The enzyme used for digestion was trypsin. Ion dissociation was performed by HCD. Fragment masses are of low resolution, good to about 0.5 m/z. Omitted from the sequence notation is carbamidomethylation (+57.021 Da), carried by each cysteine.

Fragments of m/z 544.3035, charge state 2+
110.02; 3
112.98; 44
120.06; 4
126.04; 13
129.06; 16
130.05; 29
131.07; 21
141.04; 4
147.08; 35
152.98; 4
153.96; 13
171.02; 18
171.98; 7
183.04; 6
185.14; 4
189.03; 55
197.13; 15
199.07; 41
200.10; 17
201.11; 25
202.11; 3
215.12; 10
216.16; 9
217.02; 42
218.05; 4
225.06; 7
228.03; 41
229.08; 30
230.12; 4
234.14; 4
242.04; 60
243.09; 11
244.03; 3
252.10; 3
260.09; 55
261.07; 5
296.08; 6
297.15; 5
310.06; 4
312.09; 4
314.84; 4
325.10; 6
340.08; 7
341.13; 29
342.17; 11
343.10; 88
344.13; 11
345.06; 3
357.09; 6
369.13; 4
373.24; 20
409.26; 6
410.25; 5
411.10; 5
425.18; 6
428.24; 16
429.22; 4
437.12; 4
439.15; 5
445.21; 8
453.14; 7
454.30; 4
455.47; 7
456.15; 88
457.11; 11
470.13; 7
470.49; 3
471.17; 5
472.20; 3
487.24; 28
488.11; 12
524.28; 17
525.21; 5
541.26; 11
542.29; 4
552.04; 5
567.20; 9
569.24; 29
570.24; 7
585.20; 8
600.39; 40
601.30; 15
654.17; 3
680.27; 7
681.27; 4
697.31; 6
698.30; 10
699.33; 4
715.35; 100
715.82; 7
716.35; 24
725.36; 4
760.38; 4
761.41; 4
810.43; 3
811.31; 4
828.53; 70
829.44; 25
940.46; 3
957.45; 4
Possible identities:
1) [+43.0058]-SEIDLNLIK [low]
Neutral mass: 1086.592 Da
Assignments: {"129.06": "y1-H2O", "130.05": "y1-NH3", "131.07": "b1", "147.08": "y1", "242.04": "b2-H2O", "260.09": "b2", "373.24": "y3 or b3", "470.13": "b4-H2O", "487.24": "y4", "600.39": "y5", "601.30": "b5", "697.31": "b6-H2O", "698.30": "b6-NH3", "699.33": "b6-NH3 isotope", "715.35": "y6 or b6", "828.53": "y7", "829.44": "y7 isotope", "957.45": "y8"}